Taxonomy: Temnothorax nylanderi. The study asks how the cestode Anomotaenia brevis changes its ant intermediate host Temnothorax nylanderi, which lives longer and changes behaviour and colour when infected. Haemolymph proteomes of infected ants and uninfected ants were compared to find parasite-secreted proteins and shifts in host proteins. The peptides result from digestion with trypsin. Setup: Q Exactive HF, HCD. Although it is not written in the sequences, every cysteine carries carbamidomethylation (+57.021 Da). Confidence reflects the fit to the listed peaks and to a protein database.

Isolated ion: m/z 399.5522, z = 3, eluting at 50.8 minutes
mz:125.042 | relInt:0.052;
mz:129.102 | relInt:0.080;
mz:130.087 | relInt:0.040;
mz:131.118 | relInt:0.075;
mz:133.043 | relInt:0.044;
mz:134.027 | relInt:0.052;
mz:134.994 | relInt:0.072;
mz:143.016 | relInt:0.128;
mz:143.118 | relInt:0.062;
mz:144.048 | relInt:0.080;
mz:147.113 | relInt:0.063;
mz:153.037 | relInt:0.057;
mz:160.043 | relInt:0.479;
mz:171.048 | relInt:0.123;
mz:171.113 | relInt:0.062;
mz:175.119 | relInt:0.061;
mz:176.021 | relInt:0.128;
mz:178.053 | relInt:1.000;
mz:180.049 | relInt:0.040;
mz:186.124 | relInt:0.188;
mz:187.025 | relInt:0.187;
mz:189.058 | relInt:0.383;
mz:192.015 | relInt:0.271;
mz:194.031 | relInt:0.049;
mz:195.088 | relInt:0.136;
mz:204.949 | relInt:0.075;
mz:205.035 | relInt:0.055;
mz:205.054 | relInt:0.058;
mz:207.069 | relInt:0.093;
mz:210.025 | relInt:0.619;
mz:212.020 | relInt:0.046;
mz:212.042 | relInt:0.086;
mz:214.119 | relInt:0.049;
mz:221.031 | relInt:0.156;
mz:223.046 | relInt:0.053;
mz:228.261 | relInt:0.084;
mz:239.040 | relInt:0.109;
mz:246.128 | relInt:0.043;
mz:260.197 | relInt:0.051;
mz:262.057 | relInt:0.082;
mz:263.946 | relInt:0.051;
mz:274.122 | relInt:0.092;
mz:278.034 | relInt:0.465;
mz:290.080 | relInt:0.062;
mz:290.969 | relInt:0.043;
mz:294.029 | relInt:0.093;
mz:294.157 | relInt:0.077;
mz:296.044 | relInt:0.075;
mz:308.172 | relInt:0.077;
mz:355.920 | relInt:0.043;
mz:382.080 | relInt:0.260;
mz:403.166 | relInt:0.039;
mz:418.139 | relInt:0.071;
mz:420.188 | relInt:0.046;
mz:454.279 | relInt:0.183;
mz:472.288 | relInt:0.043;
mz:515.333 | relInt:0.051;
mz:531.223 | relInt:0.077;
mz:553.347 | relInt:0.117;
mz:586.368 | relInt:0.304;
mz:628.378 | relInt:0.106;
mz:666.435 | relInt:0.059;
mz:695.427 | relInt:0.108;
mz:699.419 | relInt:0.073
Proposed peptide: LCEQLVGHLK [90%]
Calculated mass: 1195.6383 Da; Precursor error: -3.0 ppm; Matched intensity: 11%; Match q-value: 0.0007; Observed mass: 1195.635 Da
Matched peaks: y1-H2O+ at 129.102, y1-NH3+ at 130.087, imm(C(cam)) at 133.043, y1+ at 147.113, a2+ at 246.128, y2+ at 260.197, b2+ at 274.122, b3+ at 403.166, y4+ at 454.279, b4+ at 531.223, y5+ at 553.347, y6+ at 666.435